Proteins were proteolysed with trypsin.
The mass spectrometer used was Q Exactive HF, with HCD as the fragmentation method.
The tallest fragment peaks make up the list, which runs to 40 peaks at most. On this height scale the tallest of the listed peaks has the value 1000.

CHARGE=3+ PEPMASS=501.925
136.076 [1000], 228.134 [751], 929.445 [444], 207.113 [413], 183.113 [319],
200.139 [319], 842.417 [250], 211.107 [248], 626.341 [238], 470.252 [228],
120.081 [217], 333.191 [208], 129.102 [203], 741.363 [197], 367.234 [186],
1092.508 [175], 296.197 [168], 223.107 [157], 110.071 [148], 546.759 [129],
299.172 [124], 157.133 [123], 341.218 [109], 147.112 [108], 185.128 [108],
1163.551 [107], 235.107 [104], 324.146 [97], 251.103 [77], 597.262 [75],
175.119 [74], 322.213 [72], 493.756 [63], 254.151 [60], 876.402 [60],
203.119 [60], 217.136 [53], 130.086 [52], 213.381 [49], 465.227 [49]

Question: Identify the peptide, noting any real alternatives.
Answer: {"LNLAYSTDGVHWK": "confident, 99%"}

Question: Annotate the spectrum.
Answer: 147.112 (y1), 333.191 (y2), 470.252 (y3), 626.341 (y5), 741.363 (y6), 842.417 (y7), 929.445 (y8), 465.227 (y8++), 1092.508 (y9), 546.759 (y9++), 1163.551 (y10), 228.134 (b2), 341.218 (b3), 129.102 (y1-H2O), 130.086 (y1-NH3), 211.107 (b2-NH3), 200.139 (a2), 157.133 (internal-LA-CO), 185.128 (internal-LA), 207.113 (internal-AY-CO), 223.107 (internal-YS-CO), 235.107 (internal-AY), 251.103 (internal-YS), 299.172 (internal-NLA), 324.146 (internal-HW), 110.071 (immonium H), 136.076 (immonium Y)

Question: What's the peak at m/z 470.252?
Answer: Ion y3 is the peak at m/z 470.252: the last 3 residues (HWK), charge 1+.